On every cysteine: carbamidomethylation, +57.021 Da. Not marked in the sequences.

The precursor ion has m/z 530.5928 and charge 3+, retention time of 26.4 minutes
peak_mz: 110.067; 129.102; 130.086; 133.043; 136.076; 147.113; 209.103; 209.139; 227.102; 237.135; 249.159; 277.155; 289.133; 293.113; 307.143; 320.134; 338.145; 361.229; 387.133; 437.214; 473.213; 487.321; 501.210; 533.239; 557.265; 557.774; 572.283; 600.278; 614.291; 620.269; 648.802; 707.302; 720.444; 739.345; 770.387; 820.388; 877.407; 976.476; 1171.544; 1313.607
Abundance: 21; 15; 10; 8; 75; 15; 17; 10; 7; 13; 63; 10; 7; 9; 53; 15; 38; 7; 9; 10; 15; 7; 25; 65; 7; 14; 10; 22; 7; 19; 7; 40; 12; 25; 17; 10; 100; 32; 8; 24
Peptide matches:
1. IYEAHVGISSPECK (confidence 99%)
Calculated mass: 1588.7555 Da | Protein's organism: Sordaria macrospora | Observed mass: 1588.757 Da
Fragment assignments:
- 129.10: y1-H2O
- 130.09: y1-NH3
- 133.04: C(cam) immonium
- 136.08: Y immonium
- 147.11: y1
- 209.10: internal AH
- 209.14: internal HV-CO
- 227.10: internal PE
- 237.14: internal HV
- 249.16: a2
- 277.16: b2
- 289.13: y2-H2O
- 293.11: internal YE
- 307.14: y2
- 320.13: internal EAH-H2O
- 338.15: internal EAH
- 387.13: internal PEC
- 437.21: internal EAHV
- 501.21: internal YEAH
- 533.24: y4
- 614.29: b5
- 620.27: y5
- 648.80: y12-NH3²⁺
- 707.30: y6
- 770.39: b7
- 820.39: y7
- 877.41: y8
- 976.48: y9
- 1313.61: y12

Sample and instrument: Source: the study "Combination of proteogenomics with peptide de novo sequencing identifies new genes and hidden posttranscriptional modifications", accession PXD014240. Origin (species): Sordaria macrospora. Recorded for this sample: strain: R19027 (wild type); genotype: wild type; genome: PRJNA391581; material: mycelium; time: 7 days; medium: BMM liquid medium; method: trypsin digestion, pH 8. Proteins were digested with trypsin.